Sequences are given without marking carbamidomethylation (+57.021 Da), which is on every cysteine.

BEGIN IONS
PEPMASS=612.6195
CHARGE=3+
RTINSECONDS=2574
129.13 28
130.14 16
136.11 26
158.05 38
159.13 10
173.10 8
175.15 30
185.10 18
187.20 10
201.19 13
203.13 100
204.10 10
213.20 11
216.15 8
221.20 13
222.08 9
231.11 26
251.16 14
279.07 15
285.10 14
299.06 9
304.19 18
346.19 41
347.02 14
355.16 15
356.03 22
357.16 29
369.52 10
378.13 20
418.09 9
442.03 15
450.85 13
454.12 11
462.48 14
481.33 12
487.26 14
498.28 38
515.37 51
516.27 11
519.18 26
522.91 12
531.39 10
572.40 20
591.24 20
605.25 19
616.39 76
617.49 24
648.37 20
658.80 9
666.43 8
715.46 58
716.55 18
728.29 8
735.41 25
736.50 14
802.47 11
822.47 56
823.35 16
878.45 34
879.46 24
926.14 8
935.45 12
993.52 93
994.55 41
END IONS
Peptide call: AANM[+15.9949]TPAEVLSSESQER
Certainty: 99%
Competing matches: -
PTMs: oxidation on M4
Theoretical neutral mass: 1834.8367 Da
Matched intensity: 17%
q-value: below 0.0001
Source protein: Phosphoribosylformylglycinamidine synthase subunit PurL (purL, I7GEW9)
Measured neutral mass: 1834.837 Da
Order not fixed by the main ion series: A1-T5, P6-E8, S14-Q15
Marked peaks: 175.15 [y1], 304.19 [y2], 487.26 [b5-18], 519.18 [y4], 648.37 [y5], 666.43 [y12^2], 735.41 [y6], 736.50 [y6 13C], 802.47 [b8], 822.47 [y7], 823.35 [y7 13C], 935.45 [y8]

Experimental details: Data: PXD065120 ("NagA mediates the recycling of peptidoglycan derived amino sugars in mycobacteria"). Organism(s): Mycolicibacterium smegmatis. Sample details: material: whole cells; medium: Middlebrook 7H9; time: mid-exponential phase (OD600 0.8); genotype: wild type. Proteolysis: trypsin. Instrument: Orbitrap Fusion. MS2 resolution: low (0.5 m/z tolerance).